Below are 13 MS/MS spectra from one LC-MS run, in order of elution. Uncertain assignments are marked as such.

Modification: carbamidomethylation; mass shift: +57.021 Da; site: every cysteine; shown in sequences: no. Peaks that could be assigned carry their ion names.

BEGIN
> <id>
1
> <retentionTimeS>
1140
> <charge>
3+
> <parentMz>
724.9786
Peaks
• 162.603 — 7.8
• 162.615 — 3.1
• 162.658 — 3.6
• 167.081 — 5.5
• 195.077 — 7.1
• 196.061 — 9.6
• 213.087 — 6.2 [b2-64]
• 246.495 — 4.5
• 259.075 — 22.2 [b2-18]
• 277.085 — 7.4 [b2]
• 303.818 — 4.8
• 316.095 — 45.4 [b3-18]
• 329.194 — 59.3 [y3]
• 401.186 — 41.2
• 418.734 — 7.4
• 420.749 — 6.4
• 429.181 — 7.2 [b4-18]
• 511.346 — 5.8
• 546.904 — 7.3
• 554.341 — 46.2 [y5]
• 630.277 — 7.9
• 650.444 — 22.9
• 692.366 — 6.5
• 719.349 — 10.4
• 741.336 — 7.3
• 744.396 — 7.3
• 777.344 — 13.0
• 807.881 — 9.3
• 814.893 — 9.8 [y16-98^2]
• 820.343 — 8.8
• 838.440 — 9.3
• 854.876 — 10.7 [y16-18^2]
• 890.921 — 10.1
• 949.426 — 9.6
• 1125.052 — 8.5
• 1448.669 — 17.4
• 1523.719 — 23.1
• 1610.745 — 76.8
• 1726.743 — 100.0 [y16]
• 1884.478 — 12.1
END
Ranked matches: {"EM[Oxidation]GISSANTDNTQSS[Phospho]PKPGR": "uncertain", "EM[Oxidation]GISSANTDNTQS[Phospho]SPKPGR": "outside chance"}
Too few site-determining ions to place the modification firmly.

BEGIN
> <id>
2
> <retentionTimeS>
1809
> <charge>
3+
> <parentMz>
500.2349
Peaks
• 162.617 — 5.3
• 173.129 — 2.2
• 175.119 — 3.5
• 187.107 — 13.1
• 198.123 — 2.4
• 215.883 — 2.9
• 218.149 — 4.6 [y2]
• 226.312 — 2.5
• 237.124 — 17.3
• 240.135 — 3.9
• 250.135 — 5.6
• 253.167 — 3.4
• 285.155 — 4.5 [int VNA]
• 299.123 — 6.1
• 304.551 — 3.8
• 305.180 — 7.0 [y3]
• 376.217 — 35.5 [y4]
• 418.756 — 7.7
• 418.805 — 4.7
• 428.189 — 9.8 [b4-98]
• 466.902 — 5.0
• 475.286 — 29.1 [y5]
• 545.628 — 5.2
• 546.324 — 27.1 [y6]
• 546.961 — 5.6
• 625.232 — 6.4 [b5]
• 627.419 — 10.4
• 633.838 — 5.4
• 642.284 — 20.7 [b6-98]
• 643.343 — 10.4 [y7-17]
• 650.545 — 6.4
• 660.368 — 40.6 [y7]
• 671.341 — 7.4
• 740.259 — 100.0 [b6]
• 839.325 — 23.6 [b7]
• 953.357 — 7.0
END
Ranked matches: {"SRS[Phospho]DVDVNAVASAK": "uncertain", "S[Phospho]RSDVDVNAVASAK": "outside chance"}
Too few site-determining ions to place the modification firmly.

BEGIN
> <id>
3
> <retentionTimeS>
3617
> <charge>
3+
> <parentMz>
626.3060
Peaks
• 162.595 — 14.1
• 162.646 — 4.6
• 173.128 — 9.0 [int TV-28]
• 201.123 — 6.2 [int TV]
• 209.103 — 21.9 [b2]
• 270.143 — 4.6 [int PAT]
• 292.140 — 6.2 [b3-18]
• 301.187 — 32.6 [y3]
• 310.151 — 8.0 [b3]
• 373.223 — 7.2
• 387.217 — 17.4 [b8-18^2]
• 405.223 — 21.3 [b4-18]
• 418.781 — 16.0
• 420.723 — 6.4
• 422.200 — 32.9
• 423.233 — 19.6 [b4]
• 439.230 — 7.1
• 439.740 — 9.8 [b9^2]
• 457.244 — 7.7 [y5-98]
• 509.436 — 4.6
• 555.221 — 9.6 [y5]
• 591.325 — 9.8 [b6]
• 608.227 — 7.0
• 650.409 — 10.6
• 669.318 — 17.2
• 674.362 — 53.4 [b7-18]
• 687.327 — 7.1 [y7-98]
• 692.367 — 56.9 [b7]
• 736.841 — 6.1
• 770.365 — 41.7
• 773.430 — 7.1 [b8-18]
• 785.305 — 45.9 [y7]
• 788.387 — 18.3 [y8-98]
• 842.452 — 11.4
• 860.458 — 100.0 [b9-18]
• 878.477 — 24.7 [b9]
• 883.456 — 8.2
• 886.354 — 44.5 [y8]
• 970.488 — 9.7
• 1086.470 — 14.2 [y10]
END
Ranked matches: {"AHTLPATVSLTTESS[Phospho]PGK": "favoured", "AHTLPATVSLTTES[Phospho]SPGK": "outside chance"}
Too few site-determining ions to place the modification firmly.

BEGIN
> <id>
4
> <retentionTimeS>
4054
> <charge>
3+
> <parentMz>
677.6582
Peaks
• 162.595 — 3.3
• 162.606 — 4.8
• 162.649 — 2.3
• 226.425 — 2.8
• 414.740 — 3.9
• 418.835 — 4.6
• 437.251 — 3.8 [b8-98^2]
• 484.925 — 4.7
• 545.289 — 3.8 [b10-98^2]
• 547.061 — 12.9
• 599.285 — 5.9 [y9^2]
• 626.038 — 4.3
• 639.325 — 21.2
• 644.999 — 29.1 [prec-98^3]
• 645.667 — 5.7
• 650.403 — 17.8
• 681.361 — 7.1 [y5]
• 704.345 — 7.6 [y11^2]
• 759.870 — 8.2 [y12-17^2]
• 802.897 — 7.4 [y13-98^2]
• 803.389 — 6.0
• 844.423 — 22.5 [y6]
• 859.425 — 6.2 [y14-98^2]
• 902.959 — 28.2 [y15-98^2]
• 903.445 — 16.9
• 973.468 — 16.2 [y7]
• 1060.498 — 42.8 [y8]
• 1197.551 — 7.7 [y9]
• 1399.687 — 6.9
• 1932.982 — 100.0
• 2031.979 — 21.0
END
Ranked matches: {"KSLS[Phospho]QPLHSEYTELYR": "probable"}
Theoretical neutral mass: 2029.9510 Da
Mass error: +0.9 ppm

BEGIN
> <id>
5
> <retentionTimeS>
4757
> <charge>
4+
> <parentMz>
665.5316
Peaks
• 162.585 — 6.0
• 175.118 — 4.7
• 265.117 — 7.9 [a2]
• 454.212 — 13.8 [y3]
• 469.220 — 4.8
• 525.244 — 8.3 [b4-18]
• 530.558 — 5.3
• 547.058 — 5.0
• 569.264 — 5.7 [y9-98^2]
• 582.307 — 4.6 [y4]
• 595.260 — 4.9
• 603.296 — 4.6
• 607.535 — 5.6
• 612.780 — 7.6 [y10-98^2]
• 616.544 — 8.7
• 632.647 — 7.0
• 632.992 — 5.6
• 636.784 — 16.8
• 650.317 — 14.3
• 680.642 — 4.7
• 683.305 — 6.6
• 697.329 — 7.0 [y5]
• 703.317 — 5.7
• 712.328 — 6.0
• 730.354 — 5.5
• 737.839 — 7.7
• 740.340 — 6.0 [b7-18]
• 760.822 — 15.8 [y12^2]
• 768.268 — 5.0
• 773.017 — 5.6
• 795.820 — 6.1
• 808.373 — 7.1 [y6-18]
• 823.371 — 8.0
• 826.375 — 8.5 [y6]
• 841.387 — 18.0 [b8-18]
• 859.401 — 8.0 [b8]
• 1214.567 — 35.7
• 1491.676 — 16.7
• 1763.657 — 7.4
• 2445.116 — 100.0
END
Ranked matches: {"EYLHSAGTIS[Phospho]PTSS[Phospho]LEEDKCFK": "favoured", "EYLHSAGTIS[Phospho]PTS[Phospho]SLEEDKCFK": "outside chance"}
Too few site-determining ions to place the modification firmly.

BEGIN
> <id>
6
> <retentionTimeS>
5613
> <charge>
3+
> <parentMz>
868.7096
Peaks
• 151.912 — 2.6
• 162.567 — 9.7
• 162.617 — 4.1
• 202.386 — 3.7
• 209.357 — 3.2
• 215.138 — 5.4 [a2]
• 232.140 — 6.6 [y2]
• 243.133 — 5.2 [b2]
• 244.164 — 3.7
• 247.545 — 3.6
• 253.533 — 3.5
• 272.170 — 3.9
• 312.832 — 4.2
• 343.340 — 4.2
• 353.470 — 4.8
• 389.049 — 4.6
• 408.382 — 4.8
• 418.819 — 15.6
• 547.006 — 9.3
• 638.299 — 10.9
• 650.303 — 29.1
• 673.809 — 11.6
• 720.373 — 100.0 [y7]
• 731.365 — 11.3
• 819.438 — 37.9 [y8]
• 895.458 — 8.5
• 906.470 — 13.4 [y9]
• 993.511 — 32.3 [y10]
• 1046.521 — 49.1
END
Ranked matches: {"ELVGS[Phospho]GPGSGGGAGGSGSCSSVGGNFIGR": "outside chance", "ELVGSGPGSGGGAGGS[Phospho]GSCSSVGGNFIGR": "outside chance", "ELVGSGPGSGGGAGGSGS[Phospho]CSSVGGNFIGR": "outside chance", "ELVGSGPGS[Phospho]GGGAGGSGSCSSVGGNFIGR": "outside chance"}
Too few site-determining ions to place the modification firmly.

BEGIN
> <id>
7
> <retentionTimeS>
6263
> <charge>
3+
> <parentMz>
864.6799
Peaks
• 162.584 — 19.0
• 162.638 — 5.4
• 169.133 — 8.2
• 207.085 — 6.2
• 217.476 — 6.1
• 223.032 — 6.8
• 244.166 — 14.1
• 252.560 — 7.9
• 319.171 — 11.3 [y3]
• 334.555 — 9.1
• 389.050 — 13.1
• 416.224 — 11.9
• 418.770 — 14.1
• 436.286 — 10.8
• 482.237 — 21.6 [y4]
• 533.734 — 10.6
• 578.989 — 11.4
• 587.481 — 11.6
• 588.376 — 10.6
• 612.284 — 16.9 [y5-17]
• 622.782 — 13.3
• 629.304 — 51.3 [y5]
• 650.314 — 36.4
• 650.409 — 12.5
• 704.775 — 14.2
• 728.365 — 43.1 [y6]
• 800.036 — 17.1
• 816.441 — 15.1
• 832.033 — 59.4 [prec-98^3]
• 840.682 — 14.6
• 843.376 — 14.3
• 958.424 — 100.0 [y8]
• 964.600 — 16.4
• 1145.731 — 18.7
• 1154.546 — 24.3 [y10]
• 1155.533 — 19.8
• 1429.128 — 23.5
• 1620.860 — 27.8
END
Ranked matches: {"RKS[Phospho]IDDSEMES[Phospho]PVDDVFYSGR": "uncertain", "RKSIDDS[Phospho]EMES[Phospho]PVDDVFYSGR": "uncertain"}
Too few site-determining ions to place the modification firmly.

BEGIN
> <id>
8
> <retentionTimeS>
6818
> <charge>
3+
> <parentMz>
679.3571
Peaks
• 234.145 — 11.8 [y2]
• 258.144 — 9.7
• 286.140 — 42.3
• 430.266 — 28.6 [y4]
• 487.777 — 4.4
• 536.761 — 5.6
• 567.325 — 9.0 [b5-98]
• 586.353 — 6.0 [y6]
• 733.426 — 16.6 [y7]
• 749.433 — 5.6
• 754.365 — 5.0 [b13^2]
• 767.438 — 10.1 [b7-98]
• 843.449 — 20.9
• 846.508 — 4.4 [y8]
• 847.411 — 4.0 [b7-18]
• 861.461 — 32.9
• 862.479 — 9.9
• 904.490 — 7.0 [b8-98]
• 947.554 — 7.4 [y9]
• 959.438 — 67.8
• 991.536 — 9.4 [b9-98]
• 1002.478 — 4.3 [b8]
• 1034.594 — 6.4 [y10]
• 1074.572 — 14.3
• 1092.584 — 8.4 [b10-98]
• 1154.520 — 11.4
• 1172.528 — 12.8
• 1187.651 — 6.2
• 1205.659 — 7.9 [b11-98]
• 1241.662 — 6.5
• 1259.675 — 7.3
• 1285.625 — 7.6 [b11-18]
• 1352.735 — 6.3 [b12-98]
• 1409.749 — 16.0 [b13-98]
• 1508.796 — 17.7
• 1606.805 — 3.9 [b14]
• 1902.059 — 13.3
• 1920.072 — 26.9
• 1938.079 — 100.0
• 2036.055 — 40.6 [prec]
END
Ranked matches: {"RILS[Phospho]DVTHSTIFGVPVSK": "probable"}
Theoretical neutral mass: 2035.0503 Da
Mass error: -0.4 ppm

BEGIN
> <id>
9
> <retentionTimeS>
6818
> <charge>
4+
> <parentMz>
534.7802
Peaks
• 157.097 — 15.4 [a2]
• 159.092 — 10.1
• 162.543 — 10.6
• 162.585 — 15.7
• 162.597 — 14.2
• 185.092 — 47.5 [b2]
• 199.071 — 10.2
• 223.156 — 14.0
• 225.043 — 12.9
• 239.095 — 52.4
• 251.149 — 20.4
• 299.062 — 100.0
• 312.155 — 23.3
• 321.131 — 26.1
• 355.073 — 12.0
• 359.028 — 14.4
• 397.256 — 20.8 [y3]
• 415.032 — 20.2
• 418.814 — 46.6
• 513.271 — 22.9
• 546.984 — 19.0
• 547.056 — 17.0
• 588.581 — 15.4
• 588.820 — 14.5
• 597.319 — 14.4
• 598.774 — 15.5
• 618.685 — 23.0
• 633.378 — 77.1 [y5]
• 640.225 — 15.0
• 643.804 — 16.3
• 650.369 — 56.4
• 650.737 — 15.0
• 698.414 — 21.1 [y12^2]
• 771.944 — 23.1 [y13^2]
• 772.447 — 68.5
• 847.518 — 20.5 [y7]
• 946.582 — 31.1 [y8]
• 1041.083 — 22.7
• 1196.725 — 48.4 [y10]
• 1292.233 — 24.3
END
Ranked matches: {"SPS[Phospho]ELFAQHIVTIVHHIK": "favoured", "S[Phospho]PSELFAQHIVTIVHHIK": "outside chance"}
Too few site-determining ions to place the modification firmly.

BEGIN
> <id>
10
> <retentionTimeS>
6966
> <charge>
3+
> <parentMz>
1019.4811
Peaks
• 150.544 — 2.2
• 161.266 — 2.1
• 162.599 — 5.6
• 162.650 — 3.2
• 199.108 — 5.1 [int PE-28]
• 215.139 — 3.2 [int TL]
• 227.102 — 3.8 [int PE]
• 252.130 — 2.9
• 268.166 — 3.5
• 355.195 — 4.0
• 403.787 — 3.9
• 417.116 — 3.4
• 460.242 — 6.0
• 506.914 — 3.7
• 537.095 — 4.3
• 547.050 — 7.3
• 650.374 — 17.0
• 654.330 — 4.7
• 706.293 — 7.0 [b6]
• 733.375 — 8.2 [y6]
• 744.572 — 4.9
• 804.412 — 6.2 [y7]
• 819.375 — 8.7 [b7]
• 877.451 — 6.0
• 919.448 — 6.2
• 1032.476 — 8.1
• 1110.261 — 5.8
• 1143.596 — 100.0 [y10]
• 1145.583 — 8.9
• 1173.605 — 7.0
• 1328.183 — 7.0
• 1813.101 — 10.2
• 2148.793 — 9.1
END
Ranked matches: {"ARS[Phospho]PDVISSASTAM[Oxidation]SQDIPEIASETLQR": "uncertain"}

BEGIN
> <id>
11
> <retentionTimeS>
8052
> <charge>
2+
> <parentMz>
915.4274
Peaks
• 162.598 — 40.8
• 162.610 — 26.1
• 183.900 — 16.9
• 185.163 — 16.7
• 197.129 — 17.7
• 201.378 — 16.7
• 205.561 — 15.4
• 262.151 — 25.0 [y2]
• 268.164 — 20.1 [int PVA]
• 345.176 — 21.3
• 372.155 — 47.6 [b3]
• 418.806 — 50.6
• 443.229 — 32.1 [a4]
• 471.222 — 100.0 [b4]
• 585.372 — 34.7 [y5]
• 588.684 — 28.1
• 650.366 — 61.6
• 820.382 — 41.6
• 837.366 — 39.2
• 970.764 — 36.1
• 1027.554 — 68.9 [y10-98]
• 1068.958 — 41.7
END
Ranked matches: {"[Gln->pyro-Glu]-QYPVAYGTQSS[Phospho]PILSR": "favoured", "[Gln->pyro-Glu]-QYPVAYGTQS[Phospho]SPILSR": "outside chance", "[Gln->pyro-Glu]-QYPVAYGT[Phospho]QSSPILSR": "outside chance"}
Too few site-determining ions to place the modification firmly.

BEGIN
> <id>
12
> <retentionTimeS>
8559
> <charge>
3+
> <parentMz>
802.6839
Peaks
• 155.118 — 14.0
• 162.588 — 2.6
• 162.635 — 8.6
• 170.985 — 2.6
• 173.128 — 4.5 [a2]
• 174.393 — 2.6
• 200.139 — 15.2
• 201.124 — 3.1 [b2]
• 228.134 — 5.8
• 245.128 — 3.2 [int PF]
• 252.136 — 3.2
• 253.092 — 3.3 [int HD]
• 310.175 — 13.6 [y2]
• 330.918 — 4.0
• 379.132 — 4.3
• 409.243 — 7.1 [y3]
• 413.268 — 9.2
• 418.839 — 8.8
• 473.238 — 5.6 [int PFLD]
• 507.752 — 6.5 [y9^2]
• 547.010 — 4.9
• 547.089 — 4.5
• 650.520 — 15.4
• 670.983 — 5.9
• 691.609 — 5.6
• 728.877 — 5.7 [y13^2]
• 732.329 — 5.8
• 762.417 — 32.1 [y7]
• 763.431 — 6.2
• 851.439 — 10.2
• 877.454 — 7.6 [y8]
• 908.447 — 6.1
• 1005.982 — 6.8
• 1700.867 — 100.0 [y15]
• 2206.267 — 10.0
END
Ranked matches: {"ISS[Phospho]GS[Phospho]NPFLDITHDPNAAVYK": "favoured", "IS[Phospho]S[Phospho]GSNPFLDITHDPNAAVYK": "outside chance", "IS[Phospho]SGS[Phospho]NPFLDITHDPNAAVYK": "outside chance"}
Too few site-determining ions to place the modification firmly.

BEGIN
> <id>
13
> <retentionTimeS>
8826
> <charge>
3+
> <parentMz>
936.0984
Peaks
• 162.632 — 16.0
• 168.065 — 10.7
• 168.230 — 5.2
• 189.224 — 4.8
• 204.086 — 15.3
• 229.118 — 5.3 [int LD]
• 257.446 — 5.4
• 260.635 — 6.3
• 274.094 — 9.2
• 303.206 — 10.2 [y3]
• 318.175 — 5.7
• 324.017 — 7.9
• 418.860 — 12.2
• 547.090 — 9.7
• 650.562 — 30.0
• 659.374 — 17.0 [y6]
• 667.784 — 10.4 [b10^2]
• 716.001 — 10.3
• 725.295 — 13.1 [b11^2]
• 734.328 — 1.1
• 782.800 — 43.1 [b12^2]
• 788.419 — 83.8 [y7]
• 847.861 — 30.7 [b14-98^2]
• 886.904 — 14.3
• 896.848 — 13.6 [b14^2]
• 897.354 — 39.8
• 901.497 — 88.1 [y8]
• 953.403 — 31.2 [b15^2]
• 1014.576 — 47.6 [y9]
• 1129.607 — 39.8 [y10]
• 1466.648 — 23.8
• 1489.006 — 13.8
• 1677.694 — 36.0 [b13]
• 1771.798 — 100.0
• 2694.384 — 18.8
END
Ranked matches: {"KRS[Phospho]FNDYLDDDDLDLIEENLGVK": "uncertain", "KRSFNDY[Phospho]LDDDDLDLIEENLGVK": "outside chance"}
Too few site-determining ions to place the modification firmly.

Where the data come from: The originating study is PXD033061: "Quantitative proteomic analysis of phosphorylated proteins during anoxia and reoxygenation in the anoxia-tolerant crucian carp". The sample was prepared from Carassius carassius. Conditions of this sample: material: brain; extract: phosphopeptides (TiO2 enrichment). Enzyme used for proteolysis: trypsin. Spectrometer: Q Exactive.